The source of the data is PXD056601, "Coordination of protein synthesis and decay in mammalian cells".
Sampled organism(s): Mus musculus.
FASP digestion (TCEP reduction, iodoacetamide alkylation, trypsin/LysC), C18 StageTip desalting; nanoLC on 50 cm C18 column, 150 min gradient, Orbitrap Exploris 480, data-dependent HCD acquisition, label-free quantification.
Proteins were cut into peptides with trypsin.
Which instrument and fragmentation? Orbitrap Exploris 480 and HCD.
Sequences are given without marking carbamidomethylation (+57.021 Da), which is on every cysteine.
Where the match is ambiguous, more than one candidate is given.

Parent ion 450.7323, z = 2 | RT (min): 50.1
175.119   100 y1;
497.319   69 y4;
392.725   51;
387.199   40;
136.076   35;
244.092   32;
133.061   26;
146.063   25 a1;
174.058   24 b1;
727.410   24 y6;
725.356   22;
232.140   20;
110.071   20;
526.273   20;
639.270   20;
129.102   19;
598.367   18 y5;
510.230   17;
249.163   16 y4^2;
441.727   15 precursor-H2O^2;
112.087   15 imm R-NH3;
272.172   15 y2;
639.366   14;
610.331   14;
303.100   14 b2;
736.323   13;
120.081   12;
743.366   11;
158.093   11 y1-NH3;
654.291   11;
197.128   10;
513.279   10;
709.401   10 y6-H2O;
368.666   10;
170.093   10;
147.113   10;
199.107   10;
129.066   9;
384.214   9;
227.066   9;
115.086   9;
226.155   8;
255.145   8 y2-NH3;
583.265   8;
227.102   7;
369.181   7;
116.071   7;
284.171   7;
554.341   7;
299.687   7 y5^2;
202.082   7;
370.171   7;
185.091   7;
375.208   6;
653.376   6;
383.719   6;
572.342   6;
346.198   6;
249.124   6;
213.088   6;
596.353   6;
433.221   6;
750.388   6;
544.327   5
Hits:
1. (+42.01)-METPKPR - 99%
PTMs: acetylation on the N-terminus; Monoisotopic mass: 899.4535 Da; Precursor mass error: -3.8 ppm; Share of listed intensity explained: 37%; Cleavages seen: 5 of 6; Protein match: Interferon regulatory factor 3 (Irf3, P70671); Protein positions: 1-7; Order not shown by the fragments: P4-K5